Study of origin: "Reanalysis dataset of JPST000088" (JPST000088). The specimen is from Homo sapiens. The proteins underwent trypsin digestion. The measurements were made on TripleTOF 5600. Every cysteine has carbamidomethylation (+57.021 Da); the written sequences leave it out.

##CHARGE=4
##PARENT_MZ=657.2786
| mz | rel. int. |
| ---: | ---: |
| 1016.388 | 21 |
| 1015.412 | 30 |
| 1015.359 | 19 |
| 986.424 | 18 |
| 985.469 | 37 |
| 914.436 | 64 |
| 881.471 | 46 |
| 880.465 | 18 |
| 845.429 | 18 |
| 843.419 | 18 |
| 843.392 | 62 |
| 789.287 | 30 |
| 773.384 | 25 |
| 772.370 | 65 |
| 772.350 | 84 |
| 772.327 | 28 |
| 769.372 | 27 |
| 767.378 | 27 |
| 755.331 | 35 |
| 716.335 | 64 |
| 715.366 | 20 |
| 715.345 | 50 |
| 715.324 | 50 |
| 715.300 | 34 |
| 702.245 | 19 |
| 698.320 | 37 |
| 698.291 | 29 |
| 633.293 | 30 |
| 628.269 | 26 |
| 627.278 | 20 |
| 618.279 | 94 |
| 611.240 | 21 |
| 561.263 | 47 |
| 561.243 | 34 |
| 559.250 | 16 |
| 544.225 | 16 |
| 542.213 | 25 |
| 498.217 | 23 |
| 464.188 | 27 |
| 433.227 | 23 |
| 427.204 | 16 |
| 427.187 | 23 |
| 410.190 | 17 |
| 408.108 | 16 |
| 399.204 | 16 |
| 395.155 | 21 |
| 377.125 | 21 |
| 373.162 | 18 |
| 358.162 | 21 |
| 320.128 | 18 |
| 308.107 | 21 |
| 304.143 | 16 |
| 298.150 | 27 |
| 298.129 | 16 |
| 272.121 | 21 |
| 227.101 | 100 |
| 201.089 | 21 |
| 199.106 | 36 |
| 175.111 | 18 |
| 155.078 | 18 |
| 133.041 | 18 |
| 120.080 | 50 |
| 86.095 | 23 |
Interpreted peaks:
120.080,imm F
272.121,y4-H2O++
358.162,y6++
427.187,int(EPEA)
464.188,y3+
542.213,b4+
544.225,y4-NH3+
561.243,y4+
618.279,y5+
698.291,y6-NH3+
702.245,b5+
715.324,y6+
755.331,y7-NH3+
772.350,y7+
789.287,b6+
843.392,y8+
914.436,y9+
985.469,y10+
1015.359,b8+
Best match: FSFCCSPEPEAEAEAAAGPGPCER - very likely
Calculated mass: 2625.0570 Da
Mass error: +10.8 ppm
Share of listed intensity explained: 38%
Bond coverage: 12 of 23
From protein: Sequestosome-1 (SQSTM1, Q13501)